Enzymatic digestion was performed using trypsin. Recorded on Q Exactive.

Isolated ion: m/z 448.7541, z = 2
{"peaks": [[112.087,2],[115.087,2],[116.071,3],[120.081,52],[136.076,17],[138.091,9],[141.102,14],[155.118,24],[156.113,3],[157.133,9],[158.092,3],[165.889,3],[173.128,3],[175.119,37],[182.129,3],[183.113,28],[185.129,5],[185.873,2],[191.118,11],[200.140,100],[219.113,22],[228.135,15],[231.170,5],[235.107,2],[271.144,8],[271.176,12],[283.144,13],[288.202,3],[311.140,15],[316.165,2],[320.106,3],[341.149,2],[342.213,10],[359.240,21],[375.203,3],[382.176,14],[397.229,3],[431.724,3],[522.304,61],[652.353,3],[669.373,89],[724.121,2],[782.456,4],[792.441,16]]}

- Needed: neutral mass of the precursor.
  First m/z − 1.00728, then × 2: 895.494 Da.

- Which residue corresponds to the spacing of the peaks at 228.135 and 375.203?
  The residue matching the gap of 147.068 is phenylalanine (F), residue mass 147.068.

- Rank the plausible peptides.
  NLFYAIR, secure

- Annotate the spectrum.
  112.087 imm(R-NH3) | 120.081 imm(F) | 136.076 imm(Y) | 157.133 int. AI-CO | 158.092 y1-NH3 | 175.119 y1 | 185.129 int. AI | 200.140 a2 | 228.135 b2 | 235.107 int. YA | 271.176 y2-NH3 | 283.144 int. FY-CO | 288.202 y2 | 311.140 int. FY | 342.213 y3-NH3 | 359.240 y3 | 375.203 b3 | 382.176 int. FYA | 522.304 y4 | 669.373 y5 | 782.456 y6

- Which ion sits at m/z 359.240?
  Assignment for m/z 359.240: y3, i.e. the last 3 residues (AIR), charge 1+.

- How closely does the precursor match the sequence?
  Calc. m/z 448.7531, error +2.3 ppm.

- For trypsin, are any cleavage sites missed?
  Missed sites: 0.

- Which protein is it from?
  Alpha-acetolactate decarboxylase (alsD, M9TJ00), residues 125 to 131 (other genes whose proteins hold it: 1).